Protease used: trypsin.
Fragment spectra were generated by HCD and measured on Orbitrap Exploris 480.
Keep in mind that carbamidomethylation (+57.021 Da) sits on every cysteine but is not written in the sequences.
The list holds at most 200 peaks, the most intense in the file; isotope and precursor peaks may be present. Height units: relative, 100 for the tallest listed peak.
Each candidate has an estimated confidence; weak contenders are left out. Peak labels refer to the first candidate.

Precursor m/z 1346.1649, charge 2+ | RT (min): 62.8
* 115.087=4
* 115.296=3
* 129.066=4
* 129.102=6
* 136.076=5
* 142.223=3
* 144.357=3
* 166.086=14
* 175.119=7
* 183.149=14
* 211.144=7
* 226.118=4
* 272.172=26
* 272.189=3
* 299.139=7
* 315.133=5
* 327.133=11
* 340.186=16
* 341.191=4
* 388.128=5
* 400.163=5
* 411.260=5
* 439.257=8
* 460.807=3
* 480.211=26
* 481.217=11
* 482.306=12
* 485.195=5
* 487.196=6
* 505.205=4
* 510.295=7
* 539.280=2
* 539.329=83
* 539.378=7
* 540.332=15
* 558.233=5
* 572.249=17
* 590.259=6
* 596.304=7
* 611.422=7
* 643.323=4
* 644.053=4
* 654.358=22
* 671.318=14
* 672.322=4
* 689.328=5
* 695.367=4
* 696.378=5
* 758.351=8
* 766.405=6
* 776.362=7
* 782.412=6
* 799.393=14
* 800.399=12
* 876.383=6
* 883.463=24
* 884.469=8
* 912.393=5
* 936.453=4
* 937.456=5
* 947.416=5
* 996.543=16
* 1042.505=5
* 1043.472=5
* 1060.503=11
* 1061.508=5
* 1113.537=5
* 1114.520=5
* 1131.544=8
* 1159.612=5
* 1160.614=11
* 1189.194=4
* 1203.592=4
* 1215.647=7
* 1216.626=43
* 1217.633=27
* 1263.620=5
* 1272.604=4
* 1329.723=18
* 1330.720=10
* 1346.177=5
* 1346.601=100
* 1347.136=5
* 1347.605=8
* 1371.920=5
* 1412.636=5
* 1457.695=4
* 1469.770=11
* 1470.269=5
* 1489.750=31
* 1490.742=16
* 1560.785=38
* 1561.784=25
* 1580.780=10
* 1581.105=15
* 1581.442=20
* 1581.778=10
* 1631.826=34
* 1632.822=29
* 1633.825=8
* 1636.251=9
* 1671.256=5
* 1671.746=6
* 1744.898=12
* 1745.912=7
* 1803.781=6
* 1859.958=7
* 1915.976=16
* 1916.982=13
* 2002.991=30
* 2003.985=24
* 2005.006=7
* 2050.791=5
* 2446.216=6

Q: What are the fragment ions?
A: y(1) 175.119, y(2) 272.172, y(4) 482.306, y(5) 539.329, y(6) 654.358, y(7) 782.412, y(8) 883.463, y(9) 996.543, y(10) 1159.612, y(11) 1216.626, y(12) 1329.723, y(13) 1489.750, y(14) 1560.785, y(15) 1631.826, y(16) 1744.898, y(18) 1915.976, y(19) 2002.991, b(6) 590.259, b(7) 689.328, b(8) 776.362, b(10) 947.416, b(11) 1060.503, b(12) 1131.544, b(6)-18 572.249, b(7)-18 671.318, b(8)-18 758.351, b(11)-18 1042.505, b(11)-17 1043.472, b(12)-18 1113.537, b(12)-17 1114.520, b(15)-18 1457.695, int PL-28 183.149, int PL 211.144, immonium Y 136.076, y(5) isotope 540.332, b(7)-18 isotope 672.322, y(8) isotope 884.469, b(11) isotope 1061.508, y(11) isotope 1217.633, y(12) isotope 1330.720, y(13) isotope 1490.742, y(14) isotope 1561.784, y(15) isotope 1632.822, y(15) 2nd isotope 1633.825, y(16) isotope 1745.912, y(18) isotope 1916.982, y(19) isotope 2003.985

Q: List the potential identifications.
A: ALSCGTVSGNLAACIGYLTQN(deam)GPLPR [99%]

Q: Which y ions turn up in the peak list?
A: y1, y2, y4, y5, y6, y7, y8, y9, y10, y11, y12, y13, y14, y15, y16, y18 and y19.

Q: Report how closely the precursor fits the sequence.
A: The expected m/z is 1346.1651, making the error -0.1 ppm.

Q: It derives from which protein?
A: Non-specific lipid-transfer protein 1 (LTP1, Q42614, Brassica napus), residues 26 to 51; number of other genes with the same peptide: 7.

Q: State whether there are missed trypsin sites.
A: None were missed.